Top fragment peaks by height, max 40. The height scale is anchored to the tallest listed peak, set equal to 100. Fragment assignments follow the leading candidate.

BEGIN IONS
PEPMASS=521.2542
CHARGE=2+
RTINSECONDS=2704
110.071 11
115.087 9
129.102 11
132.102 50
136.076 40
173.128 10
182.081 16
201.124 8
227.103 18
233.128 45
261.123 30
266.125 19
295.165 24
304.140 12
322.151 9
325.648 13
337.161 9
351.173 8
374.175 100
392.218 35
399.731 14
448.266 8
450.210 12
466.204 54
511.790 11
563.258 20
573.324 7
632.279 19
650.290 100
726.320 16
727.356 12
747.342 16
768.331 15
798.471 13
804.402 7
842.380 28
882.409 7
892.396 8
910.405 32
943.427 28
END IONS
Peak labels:
mz,ion
110.071,immonium H
132.102,y1
136.076,immonium Y
227.103,internal EP
233.128,internal PY-CO
261.123,internal PY
266.125,internal HQ
295.165,y2
304.140,b3-H2O
322.151,b3
325.648,b6++
337.161,internal HQA
374.175,b7++
392.218,y3
450.210,b4
466.204,internal HQAE
563.258,internal PHQAE
632.279,b6-H2O
650.290,b6
747.342,b7
882.409,a8
892.396,b8-H2O
910.405,b8
Peptide call: SPHQAEPYL
Assignment confidence: confident, 99%
Modified residues: none; Formula: C47H68N12O15; Theoretical neutral mass: 1040.4927 Da; Precursor error: +1.1 ppm; Explained intensity: 76%; Bonds covered: 5 of 8; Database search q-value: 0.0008; Protein match: Interferon regulatory factor 7 (IRF7, Q92985); Location: 263-271; Neutral mass: 1040.494 Da; Stretches of unproven order: S1-H3, A5-E6
Another precursor seems to contribute: VTDNRAFGY/2 at m/z 521.75, with y1 182.081, b2 201.124, y6 727.356, b7 804.402, y7 842.380, y8 943.427

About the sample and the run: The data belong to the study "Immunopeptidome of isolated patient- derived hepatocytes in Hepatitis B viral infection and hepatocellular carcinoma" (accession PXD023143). Organism of origin: Homo sapiens. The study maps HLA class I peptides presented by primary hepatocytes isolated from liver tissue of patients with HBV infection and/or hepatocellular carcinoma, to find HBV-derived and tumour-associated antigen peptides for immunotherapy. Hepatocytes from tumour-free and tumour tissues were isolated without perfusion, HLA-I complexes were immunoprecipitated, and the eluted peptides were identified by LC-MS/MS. Conditions of this sample: extract: HLA-I bound peptides (immunoprecipitation). These are peptides measured without any protease digest. Instrument: Orbitrap Fusion Lumos (fragmentation by HCD).